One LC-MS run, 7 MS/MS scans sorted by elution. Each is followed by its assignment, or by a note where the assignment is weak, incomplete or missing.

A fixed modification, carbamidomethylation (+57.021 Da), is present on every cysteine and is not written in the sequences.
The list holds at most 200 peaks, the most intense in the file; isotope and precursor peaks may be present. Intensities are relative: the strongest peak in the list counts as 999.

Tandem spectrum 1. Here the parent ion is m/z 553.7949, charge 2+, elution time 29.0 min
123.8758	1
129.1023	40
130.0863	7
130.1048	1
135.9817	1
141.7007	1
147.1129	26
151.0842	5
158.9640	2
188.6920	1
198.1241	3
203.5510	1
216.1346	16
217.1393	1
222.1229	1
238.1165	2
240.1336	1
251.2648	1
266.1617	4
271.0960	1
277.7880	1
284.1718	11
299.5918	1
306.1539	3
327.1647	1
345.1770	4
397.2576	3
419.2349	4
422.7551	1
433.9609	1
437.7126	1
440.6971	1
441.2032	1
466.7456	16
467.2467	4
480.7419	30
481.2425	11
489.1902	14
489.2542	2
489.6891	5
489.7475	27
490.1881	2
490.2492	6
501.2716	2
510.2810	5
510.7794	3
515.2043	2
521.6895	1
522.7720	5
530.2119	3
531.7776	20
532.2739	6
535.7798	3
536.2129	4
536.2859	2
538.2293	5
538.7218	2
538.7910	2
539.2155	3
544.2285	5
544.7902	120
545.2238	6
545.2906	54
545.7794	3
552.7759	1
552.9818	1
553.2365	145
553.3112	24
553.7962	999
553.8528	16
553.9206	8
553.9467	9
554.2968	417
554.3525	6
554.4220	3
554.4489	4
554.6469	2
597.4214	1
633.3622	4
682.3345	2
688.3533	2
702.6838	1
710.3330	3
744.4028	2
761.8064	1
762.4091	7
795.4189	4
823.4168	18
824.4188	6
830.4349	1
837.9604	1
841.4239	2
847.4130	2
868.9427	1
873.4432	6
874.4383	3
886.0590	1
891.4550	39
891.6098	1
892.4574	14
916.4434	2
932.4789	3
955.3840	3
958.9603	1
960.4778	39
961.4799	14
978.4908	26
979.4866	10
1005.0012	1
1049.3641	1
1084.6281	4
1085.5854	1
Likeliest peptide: SKEETILHK with a sodium ion in place of a proton (+21.982 Da); the site is not settled (0.90)
Marked peaks: y1-H2O at 129.10, y1-NH3 at 130.09, y1-H2O M+1 at 130.10, y1 at 147.11, b2-H2O at 198.12, b2 at 216.13, b2 M+1 at 217.14, y2-H2O at 266.16, y2 at 284.17, b3-H2O at 327.16, b3 at 345.18, y3 at 397.26, b8(2+) at 480.74, b8(2+) M+1 at 481.24, y8-H2O(2+) at 501.27, y8(2+) at 510.28, y8(2+) M+1 at 510.78, p-H2O(2+) at 544.79, p-H2O(2+) M+1 at 545.29, p(2+) at 553.80, a6 at 682.33, b6 at 710.33, y6-H2O at 744.40, y6 at 762.41, a7 at 795.42, b7 at 823.42, b7 M+1 at 824.42, y7-H2O at 873.44, y7 at 891.46, y7 M+1 at 892.46, a8 at 932.48, b8 at 960.48, b8 M+1 at 961.48

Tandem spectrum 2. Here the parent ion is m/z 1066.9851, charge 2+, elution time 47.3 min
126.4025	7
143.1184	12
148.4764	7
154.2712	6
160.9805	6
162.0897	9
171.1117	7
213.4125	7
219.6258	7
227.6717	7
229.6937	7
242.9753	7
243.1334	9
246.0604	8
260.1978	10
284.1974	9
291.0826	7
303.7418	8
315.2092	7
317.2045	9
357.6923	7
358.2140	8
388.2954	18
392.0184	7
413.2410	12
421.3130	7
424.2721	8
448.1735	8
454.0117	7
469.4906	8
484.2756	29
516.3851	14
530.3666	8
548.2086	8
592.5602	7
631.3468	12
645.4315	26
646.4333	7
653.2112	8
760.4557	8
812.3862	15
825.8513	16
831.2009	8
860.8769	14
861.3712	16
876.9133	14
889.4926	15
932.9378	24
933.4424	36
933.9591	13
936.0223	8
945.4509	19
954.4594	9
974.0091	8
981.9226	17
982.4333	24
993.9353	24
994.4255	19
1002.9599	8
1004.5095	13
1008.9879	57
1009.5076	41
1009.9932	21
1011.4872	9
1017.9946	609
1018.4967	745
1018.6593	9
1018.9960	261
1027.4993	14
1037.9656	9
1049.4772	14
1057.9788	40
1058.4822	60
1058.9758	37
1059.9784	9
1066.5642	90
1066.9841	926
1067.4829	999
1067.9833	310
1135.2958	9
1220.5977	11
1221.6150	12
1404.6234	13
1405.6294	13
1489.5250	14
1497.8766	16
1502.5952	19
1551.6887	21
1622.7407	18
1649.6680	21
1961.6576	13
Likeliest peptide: AVLEAFS[+79.9663]DSEDEDEKKLK (0.90)
Marked peaks: a2 at 143.12, b2 at 171.11, int LE at 243.13, y2 at 260.20, b3 at 284.20, y3 at 388.30, b4 at 413.24, b5 at 484.28, y4 at 516.39, b6 at 631.35, y5 at 645.43, y5 M+1 at 646.43, y6 at 760.46, y14(2+) at 860.88, y14(2+) M+1 at 861.37, y7 at 889.49, y16-H3PO4(2+) at 932.94, y16-H3PO4(2+) M+1 at 933.44, y16(2+) at 981.92, b17(2+) at 993.94, y8 at 1004.51, p-H3PO4(2+) at 1017.99, p-H3PO4(2+) M+1 at 1018.50, p-H3PO4(2+) M+2 at 1019.00, p-H2O(2+) at 1057.98, p-NH3(2+) at 1058.48, p-NH3(2+) M+1 at 1058.98, p(2+) at 1066.98, p(2+) M+1 at 1067.48, p(2+) M+2 at 1067.98, y10 at 1220.60, y12-H3PO4 at 1404.62, y12-H3PO4 M+1 at 1405.63, y12 at 1502.60, y13-H3PO4 at 1551.69, y14-H3PO4 at 1622.74, y13 at 1649.67

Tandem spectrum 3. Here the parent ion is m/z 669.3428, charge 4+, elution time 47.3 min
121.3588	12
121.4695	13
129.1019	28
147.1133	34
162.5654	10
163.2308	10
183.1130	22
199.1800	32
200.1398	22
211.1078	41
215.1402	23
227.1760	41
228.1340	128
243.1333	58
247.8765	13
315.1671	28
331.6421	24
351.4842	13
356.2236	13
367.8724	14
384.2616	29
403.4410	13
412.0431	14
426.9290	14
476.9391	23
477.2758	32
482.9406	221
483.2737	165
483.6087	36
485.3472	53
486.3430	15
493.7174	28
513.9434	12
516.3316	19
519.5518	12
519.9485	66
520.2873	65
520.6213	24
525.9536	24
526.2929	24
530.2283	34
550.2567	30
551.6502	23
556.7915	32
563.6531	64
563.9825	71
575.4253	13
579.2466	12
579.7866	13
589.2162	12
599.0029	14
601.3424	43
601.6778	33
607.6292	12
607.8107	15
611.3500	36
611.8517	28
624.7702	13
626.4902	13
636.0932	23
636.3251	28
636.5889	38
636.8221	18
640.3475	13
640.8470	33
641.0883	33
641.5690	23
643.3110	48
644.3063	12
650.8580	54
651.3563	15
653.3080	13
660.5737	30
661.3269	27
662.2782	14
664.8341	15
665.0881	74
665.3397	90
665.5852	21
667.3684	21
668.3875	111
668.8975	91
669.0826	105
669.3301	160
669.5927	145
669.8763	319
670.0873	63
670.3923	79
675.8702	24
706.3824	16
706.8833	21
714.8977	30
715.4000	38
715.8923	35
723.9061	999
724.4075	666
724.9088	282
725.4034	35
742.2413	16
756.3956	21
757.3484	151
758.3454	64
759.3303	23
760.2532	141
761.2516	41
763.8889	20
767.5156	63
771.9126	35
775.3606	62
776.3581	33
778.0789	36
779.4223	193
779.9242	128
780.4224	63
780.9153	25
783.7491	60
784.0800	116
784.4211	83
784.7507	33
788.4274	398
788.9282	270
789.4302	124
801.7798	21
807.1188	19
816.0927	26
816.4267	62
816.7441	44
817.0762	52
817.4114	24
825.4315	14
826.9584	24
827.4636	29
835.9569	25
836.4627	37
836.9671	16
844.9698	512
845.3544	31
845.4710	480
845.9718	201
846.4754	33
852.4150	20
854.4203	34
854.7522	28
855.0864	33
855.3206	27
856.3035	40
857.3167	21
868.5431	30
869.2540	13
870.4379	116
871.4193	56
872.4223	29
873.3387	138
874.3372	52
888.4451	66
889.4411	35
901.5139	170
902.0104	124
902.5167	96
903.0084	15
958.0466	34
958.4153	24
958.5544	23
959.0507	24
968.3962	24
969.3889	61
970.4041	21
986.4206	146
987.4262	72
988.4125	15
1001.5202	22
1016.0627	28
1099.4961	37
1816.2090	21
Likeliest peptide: LNSS[+79.9663]YDLLIEPQSHETPGKPLKK (0.85); or LNS[+79.9663]SYDLLIEPQSHETPGKPLKK (0.05)
Same sequence; the site is what is uncertain.
Marked peaks for the first candidate: y1-H2O at 129.10, y1 at 147.11, int LL-CO at 199.18, a2 at 200.14, b2-NH3 at 211.11, int IE-CO at 215.14, int LL at 227.18, b2 at 228.13, int IE at 243.13, b3 at 315.17, y7(2+) at 384.26, y13(3+) at 482.94, y13(3+) M+1 at 483.27, y13(3+) M+2 at 483.61, y4 at 485.35, y14(3+) at 525.95, y14(3+) M+1 at 526.29, y15(3+) at 563.65, y15(3+) M+1 at 563.98, y16(3+) at 601.34, y16(3+) M+1 at 601.68, y11(2+) at 611.35, y11(2+) M+1 at 611.85, b6-H3PO4 at 662.28, p-H2O(4+) at 664.83, p-NH3(4+) at 665.09, p-NH3(4+) M+1 at 665.34, p-NH3(4+) M+2 at 665.59, y13-H2O(2+) at 714.90, y13-NH3(2+) at 715.40, y13(2+) at 723.91, y13(2+) M+1 at 724.41, y13(2+) M+2 at 724.91, b6-H2O at 742.24, b6 at 760.25, b6 M+1 at 761.25, y7 at 767.52, b7-H3PO4 at 775.36, b7-H3PO4 M+1 at 776.36, y14-H2O(2+) at 779.42, y14-H2O(2+) M+1 at 779.92, y14-H2O(2+) M+2 at 780.42, y14(2+) at 788.43, y14(2+) M+1 at 788.93, y14(2+) M+2 at 789.43, y15-H2O(2+) at 835.96, y15-NH3(2+) at 836.46, y15-NH3(2+) M+1 at 836.97, y15(2+) at 844.97, y15(2+) M+1 at 845.47, y15(2+) M+2 at 845.97, y15(2+) M+3 at 846.48, y22(3+) at 854.42, y22(3+) M+1 at 854.75, y22(3+) M+2 at 855.09, b7-H2O at 855.32, b7-NH3 at 856.30, b7 at 873.34, b7 M+1 at 874.34, b8-H3PO4 at 888.45, b8-H3PO4 M+1 at 889.44, y16(2+) at 901.51, y16(2+) M+1 at 902.01, y16(2+) M+2 at 902.52, y17(2+) at 958.05, y17(2+) M+1 at 958.55, y17(2+) M+2 at 959.05, b8-NH3 at 969.39, b8 at 986.42, b8 M+1 at 987.43, b9-H3PO4 at 1001.52, b9 at 1099.50

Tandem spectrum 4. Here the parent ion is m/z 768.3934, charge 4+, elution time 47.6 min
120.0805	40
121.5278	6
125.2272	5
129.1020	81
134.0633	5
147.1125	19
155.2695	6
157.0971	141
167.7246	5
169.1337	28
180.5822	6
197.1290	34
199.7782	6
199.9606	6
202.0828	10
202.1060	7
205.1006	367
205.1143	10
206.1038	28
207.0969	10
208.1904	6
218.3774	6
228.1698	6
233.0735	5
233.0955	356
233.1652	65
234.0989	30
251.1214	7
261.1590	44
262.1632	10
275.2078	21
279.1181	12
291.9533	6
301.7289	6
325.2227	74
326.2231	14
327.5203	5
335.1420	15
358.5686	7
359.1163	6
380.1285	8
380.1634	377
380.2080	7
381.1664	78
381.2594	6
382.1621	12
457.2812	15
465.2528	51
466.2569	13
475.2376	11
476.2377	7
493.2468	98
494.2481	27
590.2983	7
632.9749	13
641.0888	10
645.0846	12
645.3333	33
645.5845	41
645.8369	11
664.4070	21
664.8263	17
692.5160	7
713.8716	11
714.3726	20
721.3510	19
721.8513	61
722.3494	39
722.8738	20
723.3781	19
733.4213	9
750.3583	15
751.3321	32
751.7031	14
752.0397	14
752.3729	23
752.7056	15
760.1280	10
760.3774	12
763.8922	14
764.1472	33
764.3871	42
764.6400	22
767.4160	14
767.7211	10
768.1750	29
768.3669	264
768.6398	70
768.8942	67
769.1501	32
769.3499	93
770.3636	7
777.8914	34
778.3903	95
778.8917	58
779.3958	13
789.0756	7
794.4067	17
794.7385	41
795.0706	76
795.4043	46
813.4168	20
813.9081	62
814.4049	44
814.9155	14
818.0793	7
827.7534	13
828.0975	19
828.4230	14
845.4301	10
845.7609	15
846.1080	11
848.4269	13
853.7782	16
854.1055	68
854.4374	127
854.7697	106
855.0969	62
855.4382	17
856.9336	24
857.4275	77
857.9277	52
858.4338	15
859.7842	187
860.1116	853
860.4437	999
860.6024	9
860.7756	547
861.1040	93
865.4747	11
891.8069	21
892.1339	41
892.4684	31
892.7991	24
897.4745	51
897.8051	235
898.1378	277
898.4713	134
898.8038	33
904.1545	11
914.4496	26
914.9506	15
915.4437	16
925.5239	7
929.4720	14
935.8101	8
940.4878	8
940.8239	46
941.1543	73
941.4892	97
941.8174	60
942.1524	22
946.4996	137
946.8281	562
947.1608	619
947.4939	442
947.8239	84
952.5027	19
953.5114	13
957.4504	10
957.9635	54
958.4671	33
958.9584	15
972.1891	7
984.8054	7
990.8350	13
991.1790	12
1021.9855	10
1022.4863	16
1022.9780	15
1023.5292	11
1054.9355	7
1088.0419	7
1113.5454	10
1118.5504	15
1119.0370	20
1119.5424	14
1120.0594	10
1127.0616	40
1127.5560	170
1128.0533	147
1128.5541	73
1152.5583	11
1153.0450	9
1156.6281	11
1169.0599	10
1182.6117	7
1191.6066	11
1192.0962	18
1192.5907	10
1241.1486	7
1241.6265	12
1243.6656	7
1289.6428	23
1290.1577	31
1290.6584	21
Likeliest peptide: TMFLPVKPLESNSALNSQNEHTEVQ[+0.9840]KK (0.75); or TMFLPVKPLESNSALNSQN[+0.9840]EHTEVQKK (0.15)
Same sequence; the site is what is uncertain.
Marked peaks for the first candidate: imm(F) at 120.08, y1-H2O at 129.10, y1 at 147.11, int PV-CO at 169.13, int PV at 197.13, int SN at 202.08, a2 at 205.10, a2 M+1 at 206.10, int VK at 228.17, b2 at 233.10, int FL-CO at 233.17, b2 M+1 at 234.10, int MF-CO at 251.12, int FL at 261.16, int FL M+1 at 262.16, y2 at 275.21, int MF at 279.12, int PVK at 325.22, int PVK M+1 at 326.22, b3 at 380.16, b3 M+1 at 381.17, int FLPV at 457.28, a4 at 465.25, a4 M+1 at 466.26, b4-H2O at 475.24, b4-H2O M+1 at 476.24, b4 at 493.25, b4 M+1 at 494.25, b5 at 590.30, int PVKPLE at 664.41, y11(2+) at 664.83, b13-H2O(2+) at 713.87, b13-NH3(2+) at 714.37, y12(2+) at 721.85, y12(2+) M+1 at 722.35, b13(2+) at 722.87, b13(2+) M+1 at 723.38, y6 at 733.42, p-H2O(4+) at 763.89, p-NH3(4+) at 764.15, y13(2+) at 778.39, y13(2+) M+1 at 778.89, y13(2+) M+2 at 779.40, y21(3+) at 794.74, y21(3+) M+1 at 795.07, y21(3+) M+2 at 795.40, y14(2+) at 813.91, y14(2+) M+1 at 814.40, y22(3+) at 827.75, y15-H2O(2+) at 848.43, y15(2+) at 857.43, y15(2+) M+1 at 857.93, y15(2+) M+2 at 858.43, y23(3+) at 860.11, y23(3+) M+1 at 860.44, y23(3+) M+2 at 860.78, y23(3+) M+3 at 861.10, y24(3+) at 897.81, y24(3+) M+1 at 898.14, y24(3+) M+2 at 898.47, y24(3+) M+3 at 898.80, y16(2+) at 914.45, y16(2+) M+1 at 914.95, y25(3+) at 946.83, y25(3+) M+1 at 947.16, y25(3+) M+2 at 947.49, y25(3+) M+3 at 947.82, y17(2+) at 957.96, y17(2+) M+1 at 958.47, y18(2+) at 1022.49, y9 at 1113.55, y20-H2O(2+) at 1118.55, y20-NH3(2+) at 1119.04, y20-NH3(2+) M+1 at 1119.54, y20(2+) at 1127.56, y20(2+) M+1 at 1128.05, y20(2+) M+2 at 1128.55, b10 at 1156.63, y21-H2O(2+) at 1182.61, y21(2+) at 1191.61, y22(2+) at 1241.15, y10 at 1241.63, b11 at 1243.67, y23(2+) at 1289.64

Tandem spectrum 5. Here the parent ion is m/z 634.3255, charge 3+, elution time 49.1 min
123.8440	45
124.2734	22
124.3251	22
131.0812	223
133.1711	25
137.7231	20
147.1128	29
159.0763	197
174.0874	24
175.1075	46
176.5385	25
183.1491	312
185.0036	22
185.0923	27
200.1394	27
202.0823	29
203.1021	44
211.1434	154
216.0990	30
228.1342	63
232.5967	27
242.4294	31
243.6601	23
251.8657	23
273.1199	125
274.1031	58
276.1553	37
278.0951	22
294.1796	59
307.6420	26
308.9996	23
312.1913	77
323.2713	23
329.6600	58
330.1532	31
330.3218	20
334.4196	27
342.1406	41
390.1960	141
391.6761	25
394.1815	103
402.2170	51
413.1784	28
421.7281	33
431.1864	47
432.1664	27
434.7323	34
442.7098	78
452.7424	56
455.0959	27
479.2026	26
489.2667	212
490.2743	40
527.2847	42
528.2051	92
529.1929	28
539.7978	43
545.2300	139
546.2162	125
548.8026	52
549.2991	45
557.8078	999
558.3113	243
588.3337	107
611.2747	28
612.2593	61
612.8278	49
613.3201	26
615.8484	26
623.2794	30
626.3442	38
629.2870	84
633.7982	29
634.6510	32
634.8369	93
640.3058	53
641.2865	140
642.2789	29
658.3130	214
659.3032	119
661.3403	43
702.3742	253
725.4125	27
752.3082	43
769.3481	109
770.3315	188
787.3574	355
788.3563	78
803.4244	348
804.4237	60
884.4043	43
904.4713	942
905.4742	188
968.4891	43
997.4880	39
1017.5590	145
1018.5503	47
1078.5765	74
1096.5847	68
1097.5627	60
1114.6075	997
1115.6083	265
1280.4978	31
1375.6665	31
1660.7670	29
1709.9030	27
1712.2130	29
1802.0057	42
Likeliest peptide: SANSANLQ[+0.9840]PITTNVVNEK (0.60); or SANSAN[+0.9840]LQPITTNVVNEK (0.35)
Same sequence; the site is what is uncertain.
Marked peaks for the first candidate: a2 at 131.08, y1 at 147.11, b2 at 159.08, int NS-CO at 174.09, int TT-CO at 175.11, int PI-CO at 183.15, int TT-H2O at 185.09, int NL-CO at 200.14, int NS at 202.08, int TT at 203.10, int PI at 211.14, int TN at 216.10, int NL at 228.13, b3 at 273.12, y2 at 276.16, int PIT-H2O at 294.18, int PIT at 312.19, b4-H2O at 342.14, y3 at 390.20, y7(2+) at 402.22, b5-H2O at 413.18, b5 at 431.19, y8(2+) at 452.74, y4 at 489.27, y4 M+1 at 490.27, int PITTN at 527.28, b6-NH3 at 528.21, b6 at 545.23, y10-H2O(2+) at 548.80, y10-H2O(2+) M+1 at 549.30, y10(2+) at 557.81, y10(2+) M+1 at 558.31, y5 at 588.33, y11-H2O(2+) at 613.32, b7-H2O at 640.31, b7-NH3 at 641.29, b7 at 658.31, y6 at 702.37, b8-H2O at 769.35, b8-NH3 at 770.33, b8 at 787.36, b8 M+1 at 788.36, y7 at 803.42, y7 M+1 at 804.42, b9 at 884.40, y8 at 904.47, y8 M+1 at 905.47, b10 at 997.49, y9 at 1017.56, y10-H2O at 1096.58, y10 at 1114.61, y10 M+1 at 1115.61

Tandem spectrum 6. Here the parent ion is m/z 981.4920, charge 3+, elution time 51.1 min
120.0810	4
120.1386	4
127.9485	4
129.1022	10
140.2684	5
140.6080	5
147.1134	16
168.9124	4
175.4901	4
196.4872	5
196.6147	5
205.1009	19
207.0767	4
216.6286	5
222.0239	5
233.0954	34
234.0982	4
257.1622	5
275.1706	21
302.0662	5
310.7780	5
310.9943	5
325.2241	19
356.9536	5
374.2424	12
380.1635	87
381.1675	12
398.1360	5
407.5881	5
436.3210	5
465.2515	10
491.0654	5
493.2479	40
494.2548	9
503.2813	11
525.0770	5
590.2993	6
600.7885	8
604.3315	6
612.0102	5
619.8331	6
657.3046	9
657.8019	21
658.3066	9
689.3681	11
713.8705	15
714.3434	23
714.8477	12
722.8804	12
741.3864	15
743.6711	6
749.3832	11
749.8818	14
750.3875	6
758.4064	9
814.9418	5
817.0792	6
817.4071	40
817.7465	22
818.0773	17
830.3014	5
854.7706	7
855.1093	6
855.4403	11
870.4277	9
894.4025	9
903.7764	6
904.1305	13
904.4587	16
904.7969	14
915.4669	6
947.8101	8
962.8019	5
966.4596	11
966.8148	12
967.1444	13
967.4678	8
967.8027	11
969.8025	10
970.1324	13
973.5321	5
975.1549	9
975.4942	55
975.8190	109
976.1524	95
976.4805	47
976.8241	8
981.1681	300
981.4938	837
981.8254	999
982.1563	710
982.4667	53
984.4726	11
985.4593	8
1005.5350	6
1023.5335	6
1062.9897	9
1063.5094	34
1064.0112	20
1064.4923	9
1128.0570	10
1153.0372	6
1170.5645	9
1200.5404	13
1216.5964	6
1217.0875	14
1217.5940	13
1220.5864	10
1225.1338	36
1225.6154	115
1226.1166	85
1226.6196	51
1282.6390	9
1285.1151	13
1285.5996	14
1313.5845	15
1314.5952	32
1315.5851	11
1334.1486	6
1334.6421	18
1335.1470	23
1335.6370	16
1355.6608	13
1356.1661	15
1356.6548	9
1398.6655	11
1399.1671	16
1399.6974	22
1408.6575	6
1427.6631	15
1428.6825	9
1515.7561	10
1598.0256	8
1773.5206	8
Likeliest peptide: TMFLPVKPLESNSALNSQ[+0.9840]NEHTEVQK (0.60); or TMFLPVKPLESNSALNSQN[+0.9840]EHTEVQK (0.35)
Same sequence; the site is what is uncertain.
Marked peaks for the first candidate: imm(F) at 120.08, y1-H2O at 129.10, y1 at 147.11, a2 at 205.10, b2 at 233.10, b2 M+1 at 234.10, y2-H2O at 257.16, y2 at 275.17, int PVK at 325.22, y3 at 374.24, b3 at 380.16, b3 M+1 at 381.17, a4 at 465.25, b4 at 493.25, b4 M+1 at 494.25, y4 at 503.28, b5 at 590.30, y10(2+) at 600.79, y5 at 604.33, y11(2+) at 657.80, y11(2+) M+1 at 658.31, b6 at 689.37, b13-H2O(2+) at 713.87, y12(2+) at 714.34, y12(2+) M+1 at 714.85, b13(2+) at 722.88, y6 at 741.39, b14-H2O(2+) at 749.38, b14-NH3(2+) at 749.88, b14-NH3(2+) M+1 at 750.39, b14(2+) at 758.41, b15(2+) at 814.94, y23(3+) at 855.11, y23(3+) M+1 at 855.44, y7 at 870.43, y24(3+) at 904.13, y24(3+) M+1 at 904.46, y24(3+) M+2 at 904.80, b17(2+) at 915.47, y25(3+) at 947.81, y8-H2O at 966.46, y8-H2O M+1 at 967.47, p-H2O(3+) at 975.49, p-NH3(3+) at 975.82, p-NH3(3+) M+1 at 976.15, p-NH3(3+) M+2 at 976.48, p(3+) at 981.49, p(3+) M+1 at 981.83, p(3+) M+2 at 982.16, y8 at 984.47, y19(2+) at 1063.51, y19(2+) M+1 at 1064.01, y10 at 1200.54, y22-H2O(2+) at 1216.60, y22-NH3(2+) at 1217.09, y22-NH3(2+) M+1 at 1217.59, b22(2+) at 1220.59, y22(2+) at 1225.62, y22(2+) M+1 at 1226.12, y22(2+) M+2 at 1226.62, b23(2+) at 1285.12, y11 at 1314.60, b24(2+) at 1334.64, b24(2+) M+1 at 1335.15, y24(2+) at 1355.66, y24(2+) M+1 at 1356.17, b25(2+) at 1398.67, b25(2+) M+1 at 1399.17, y12 at 1427.66

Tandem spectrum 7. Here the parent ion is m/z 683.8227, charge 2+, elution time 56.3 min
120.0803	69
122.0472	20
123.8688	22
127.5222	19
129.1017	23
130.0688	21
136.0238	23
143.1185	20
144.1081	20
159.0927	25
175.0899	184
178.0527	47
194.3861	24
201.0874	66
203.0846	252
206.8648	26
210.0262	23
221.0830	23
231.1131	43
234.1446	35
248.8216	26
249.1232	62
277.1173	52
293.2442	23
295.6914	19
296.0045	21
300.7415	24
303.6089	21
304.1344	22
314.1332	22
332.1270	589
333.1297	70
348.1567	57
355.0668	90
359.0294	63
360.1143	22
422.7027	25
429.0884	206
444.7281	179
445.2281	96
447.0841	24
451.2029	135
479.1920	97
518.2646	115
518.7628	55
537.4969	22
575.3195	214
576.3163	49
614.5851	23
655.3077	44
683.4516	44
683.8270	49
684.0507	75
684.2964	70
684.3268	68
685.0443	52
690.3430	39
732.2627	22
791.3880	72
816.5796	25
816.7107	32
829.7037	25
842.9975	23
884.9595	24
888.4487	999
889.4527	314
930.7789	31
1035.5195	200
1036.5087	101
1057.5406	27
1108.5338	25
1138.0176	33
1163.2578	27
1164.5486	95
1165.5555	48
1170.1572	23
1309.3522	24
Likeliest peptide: MAEFPTDPMLSK (0.99)
Marked peaks: imm(F) at 120.08, y1-H2O at 129.10, a2 at 175.09, int AE at 201.09, b2 at 203.08, y2 at 234.14, int EF-CO at 249.12, int EF at 277.12, a3 at 304.13, int PTD at 314.13, b3 at 332.13, b3 M+1 at 333.13, int AEF at 348.16, y8(2+) at 444.73, y8(2+) M+1 at 445.23, a4 at 451.20, b4 at 479.19, y9(2+) at 518.26, y9(2+) M+1 at 518.76, y5 at 575.32, int PTDPML at 655.31, y6 at 690.34, y7 at 791.39, y8 at 888.45, y8 M+1 at 889.45, y9 at 1035.52, y10 at 1164.55, y10 M+1 at 1165.56

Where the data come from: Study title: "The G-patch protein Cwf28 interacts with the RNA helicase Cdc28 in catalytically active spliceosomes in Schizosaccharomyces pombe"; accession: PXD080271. The material is from Schizosaccharomyces pombe. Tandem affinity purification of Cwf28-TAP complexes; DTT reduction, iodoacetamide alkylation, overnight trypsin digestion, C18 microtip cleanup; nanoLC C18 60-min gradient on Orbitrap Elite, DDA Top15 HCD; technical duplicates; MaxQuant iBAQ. Sample details: strain: h- cwf28-TAP::KanMX4; genotype: Cwf28 C-terminally TAP-tagged; material: tandem affinity purification eluate from cells; treatment: bait: Cwf28-TAP; medium: YE + 5S, 32 °C; extract: tandem affinity purification, tryptic digest. Protease for the digest: trypsin. MS2 spectra: HCD, acquired on LTQ Orbitrap Elite.